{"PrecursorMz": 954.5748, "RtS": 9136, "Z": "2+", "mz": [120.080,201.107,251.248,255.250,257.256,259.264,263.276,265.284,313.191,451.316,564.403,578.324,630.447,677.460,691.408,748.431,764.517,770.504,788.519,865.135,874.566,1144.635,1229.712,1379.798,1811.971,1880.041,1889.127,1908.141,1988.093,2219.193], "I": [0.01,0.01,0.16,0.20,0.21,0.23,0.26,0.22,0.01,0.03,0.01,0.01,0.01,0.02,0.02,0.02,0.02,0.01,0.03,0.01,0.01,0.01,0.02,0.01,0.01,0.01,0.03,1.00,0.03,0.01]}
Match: [+304.2071]-SWLGPEAVSLLK[+304.2071] [probable]
PTMs: a TMTpro tag on the N-terminus and a TMTpro tag on K12
Calculated mass: 1907.1377 Da
Precursor mass error: -1.4 ppm
Cleavages seen: 6 of 11
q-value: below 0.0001
From protein: Motile sperm domain-containing protein 2 isoform X2 (Mospd2, A0A9J7K2I2)
Protein positions: 200-211
Identified fragments:
1908.141 → precursor
451.316 → y1
691.408 → b3
748.431 → b4
764.517 → y4
578.324 → b2
1144.635 → b8
564.403 → y2

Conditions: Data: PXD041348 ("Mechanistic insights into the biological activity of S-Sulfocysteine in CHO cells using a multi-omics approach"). In terms of species, the sample is from Cricetulus griseus. Recorded for this sample: run type: fraction series; strain: CHO-K1 GS; material: cells; extract: tryptic peptides, high pH reversed-phase fraction; fraction: fraction 4. Proteins were digested with trypsin. The measurements were made on timsTOF Pro.